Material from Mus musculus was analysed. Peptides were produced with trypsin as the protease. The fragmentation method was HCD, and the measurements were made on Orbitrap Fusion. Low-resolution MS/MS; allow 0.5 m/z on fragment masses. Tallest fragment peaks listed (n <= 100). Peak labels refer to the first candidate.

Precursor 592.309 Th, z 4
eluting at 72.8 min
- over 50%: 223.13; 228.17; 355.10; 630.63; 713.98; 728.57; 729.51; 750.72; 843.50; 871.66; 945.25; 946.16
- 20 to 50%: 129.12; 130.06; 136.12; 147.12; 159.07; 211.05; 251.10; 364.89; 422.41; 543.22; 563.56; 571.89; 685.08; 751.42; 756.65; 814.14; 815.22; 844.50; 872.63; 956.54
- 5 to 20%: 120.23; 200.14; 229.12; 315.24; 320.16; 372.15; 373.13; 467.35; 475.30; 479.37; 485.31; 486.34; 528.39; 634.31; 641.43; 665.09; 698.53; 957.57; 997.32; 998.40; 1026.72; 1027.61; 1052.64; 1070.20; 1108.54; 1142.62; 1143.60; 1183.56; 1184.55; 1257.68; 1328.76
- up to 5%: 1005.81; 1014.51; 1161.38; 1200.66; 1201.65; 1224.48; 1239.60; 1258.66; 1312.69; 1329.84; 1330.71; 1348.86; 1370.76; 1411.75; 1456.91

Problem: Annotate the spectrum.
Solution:
147.12	y1
372.15	y3
528.39	y4
641.43	y5
728.57	y6
364.89	y6^2
843.50	y7
422.41	y7^2
956.54	y8
1142.62	y9
571.89	y9^2
1257.68	y10
1328.76	y11
665.09	y11^2
1456.91	y12
486.34	y12^3
814.14	y14^2
543.22	y14^3
871.66	y15^2
945.25	y16^2
630.63	y16^3
1026.72	y17^2
685.08	y17^3
1070.20	y18^2
713.98	y18^3
756.65	y19^3
228.17	b2
315.24	b3
1224.48	b11
129.12	y1-18
211.05	b2-17
200.14	a2
120.23	immonium F
136.12	immonium Y
159.07	immonium W
844.50	y7 isotope
957.57	y8 isotope
1143.60	y9 isotope
1258.66	y10 isotope
1329.84	y11 isotope

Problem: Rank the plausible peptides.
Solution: VQSYFDGIKADWLDSIRPQK (0.99)

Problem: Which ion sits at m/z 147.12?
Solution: The ion at m/z 147.12 is y1, corresponding to the last residue (K), charge 1+.